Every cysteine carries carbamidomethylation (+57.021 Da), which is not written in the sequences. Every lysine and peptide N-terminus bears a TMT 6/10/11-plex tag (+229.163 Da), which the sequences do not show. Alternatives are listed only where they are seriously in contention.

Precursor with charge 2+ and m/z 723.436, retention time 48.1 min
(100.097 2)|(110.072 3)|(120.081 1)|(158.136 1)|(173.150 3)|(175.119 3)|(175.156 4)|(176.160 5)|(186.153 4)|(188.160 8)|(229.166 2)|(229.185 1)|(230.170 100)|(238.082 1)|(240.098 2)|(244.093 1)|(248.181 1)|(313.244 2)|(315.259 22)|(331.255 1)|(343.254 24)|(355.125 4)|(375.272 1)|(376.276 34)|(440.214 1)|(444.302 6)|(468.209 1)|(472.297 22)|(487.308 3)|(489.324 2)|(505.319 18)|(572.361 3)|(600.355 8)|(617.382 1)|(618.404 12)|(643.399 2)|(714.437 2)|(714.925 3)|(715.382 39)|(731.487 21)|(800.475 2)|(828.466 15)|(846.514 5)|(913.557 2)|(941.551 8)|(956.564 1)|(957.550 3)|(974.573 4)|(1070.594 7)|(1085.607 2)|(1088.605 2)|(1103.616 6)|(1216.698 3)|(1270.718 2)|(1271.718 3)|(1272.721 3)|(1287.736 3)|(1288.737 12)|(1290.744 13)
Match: IEQDLLEK
Estimated probability: 99%
Formula: C59[13C]8H114N12[15N]2O20; Intensity explained: 79%; Cleavages seen: 7 of 7; Source protein: Nexilin (Nexn, Q7TPW1); Location: 65-72; Precursor neutral mass: 1444.857 Da; Stretches of unproven order: none
Ion assignments: 376.276 [y1], 505.319 [y2], 618.404 [y3], 731.487 [y4], 846.514 [y5], 974.573 [y6], 1103.616 [y7], 343.254 [b1], 472.297 [b2], 600.355 [b3], 715.382 [b4], 828.466 [b5], 941.551 [b6], 1070.594 [b7], 487.308 [y2-H2O], 956.564 [y6-H2O], 957.550 [y6-NH3], 1085.607 [y7-H2O], 315.259 [a1], 444.302 [a2], 572.361 [a3], 800.475 [a5], 913.557 [a6], 714.925 [parent-NH3++], 244.093 [internal QD], 230.170 [intact tag]

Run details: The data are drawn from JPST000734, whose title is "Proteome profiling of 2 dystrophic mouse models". Organism of origin: Mus musculus. Conditions of this sample: strain: C57BL/6 background; material: tibialis anterior muscle; health: mixed: healthy and Duchenne muscular dystrophy models; multiplexed genotypes: wild type, mdx, mdx52 (3 mice each); fraction: IEF fraction 28. Cleavage enzyme: trypsin. MS/MS on Q Exactive, fragmentation by HCD.